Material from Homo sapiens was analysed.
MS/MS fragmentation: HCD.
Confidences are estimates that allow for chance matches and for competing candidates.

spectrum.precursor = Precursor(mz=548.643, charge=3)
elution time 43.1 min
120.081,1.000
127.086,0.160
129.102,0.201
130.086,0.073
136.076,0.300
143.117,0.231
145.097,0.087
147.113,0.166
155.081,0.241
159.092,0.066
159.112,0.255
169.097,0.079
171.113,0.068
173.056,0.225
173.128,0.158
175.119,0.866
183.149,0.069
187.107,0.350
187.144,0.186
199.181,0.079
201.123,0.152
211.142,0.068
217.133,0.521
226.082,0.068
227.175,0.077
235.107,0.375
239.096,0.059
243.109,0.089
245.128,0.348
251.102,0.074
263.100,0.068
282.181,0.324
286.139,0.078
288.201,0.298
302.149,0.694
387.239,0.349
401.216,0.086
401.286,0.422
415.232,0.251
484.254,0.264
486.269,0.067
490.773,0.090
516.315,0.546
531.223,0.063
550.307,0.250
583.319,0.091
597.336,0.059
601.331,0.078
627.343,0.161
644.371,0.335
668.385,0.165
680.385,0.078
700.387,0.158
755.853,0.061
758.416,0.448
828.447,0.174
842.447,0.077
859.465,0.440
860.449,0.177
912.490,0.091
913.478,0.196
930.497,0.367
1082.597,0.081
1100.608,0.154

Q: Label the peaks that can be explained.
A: imm(F) = 120.08; internal GI-CO = 143.12; a2 = 159.11; b2-H2O = 169.10; internal GI = 171.11; internal SL-CO = 173.13; y1 = 175.12; internal LP-CO = 183.15; b2 = 187.11; internal LI-CO = 199.18; internal SL = 201.12; internal LP = 211.14; internal PF-CO = 217.13; internal LI = 227.18; internal NQ = 243.11; internal PF = 245.13; b3-H2O = 282.18; y2 = 288.20; internal PFG = 302.15; y3 = 401.29; internal LPFG = 415.23; internal PFGIA = 486.27; y4 = 516.32; b6-H2O = 583.32; b6 = 601.33; y5-NH3 = 627.34; y5 = 644.37; y6 = 758.42; y7-NH3 = 842.45; y7 = 859.47; y8-H2O = 912.49; y8-NH3 = 913.48; y8 = 930.50; y10-H2O = 1082.60; y10 = 1100.61

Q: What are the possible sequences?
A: VSLPFGIATNQDLIR
ID confidence: 0.99

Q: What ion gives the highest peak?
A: At m/z 120.081 the ion is imm(F), which denotes the immonium ion of phenylalanine.

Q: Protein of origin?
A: Hemicentin-1 (HMCN1, Q96RW7), residues 5539 to 5553.